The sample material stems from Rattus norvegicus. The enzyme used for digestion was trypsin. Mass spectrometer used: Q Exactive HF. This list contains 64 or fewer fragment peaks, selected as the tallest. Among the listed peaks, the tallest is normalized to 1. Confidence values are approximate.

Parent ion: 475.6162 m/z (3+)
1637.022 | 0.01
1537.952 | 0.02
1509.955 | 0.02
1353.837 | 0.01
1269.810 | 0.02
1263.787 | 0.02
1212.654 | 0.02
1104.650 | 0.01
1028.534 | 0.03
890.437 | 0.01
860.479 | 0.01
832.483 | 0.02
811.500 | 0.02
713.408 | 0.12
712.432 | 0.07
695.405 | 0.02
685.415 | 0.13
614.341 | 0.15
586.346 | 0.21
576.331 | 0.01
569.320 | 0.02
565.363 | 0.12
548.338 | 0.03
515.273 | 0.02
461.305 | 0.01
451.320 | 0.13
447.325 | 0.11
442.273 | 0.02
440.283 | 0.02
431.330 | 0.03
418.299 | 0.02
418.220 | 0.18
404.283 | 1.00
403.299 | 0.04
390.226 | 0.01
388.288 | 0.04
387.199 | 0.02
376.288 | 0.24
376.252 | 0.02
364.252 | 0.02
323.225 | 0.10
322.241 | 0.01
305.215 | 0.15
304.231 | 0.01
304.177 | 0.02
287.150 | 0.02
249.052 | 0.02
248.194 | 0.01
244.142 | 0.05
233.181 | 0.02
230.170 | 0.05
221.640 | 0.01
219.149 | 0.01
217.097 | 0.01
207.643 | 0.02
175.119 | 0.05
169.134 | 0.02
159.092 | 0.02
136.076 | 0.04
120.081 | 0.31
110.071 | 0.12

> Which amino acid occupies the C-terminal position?
Lysine, i.e. K.

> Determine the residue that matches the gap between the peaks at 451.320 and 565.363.
Observed 114.043, residue mass 114.043, matched to asparagine (N).

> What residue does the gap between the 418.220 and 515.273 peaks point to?
A residue mass of 97.053, that of proline (P), matches the observed gap of 97.053.

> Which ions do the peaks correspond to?
451.32 → y1
565.36 → y2
712.43 → y3
811.50 → y4
304.18 → b2
418.22 → b3
515.27 → b4
614.34 → b5
713.41 → b6
860.48 → b7
548.34 → y2-NH3
287.15 → b2-NH3
695.41 → b6-H2O
390.23 → a3
586.35 → a5
685.42 → a6
832.48 → a7
120.08 → imm(F)
305.22 → cleaved tag

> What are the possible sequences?
FRNPVVFNK[TMTpro]
Match confidence: 99%

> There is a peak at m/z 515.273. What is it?
Ion b4 is the peak at m/z 515.273: the first 4 residues (FRNP), charge 1+.

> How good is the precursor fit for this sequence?
theoretical_mz=475.6160; error=+0.5 ppm.

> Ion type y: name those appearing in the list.
y1, y2, y3 and y4.

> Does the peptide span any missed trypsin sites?
1 skipped, after R2.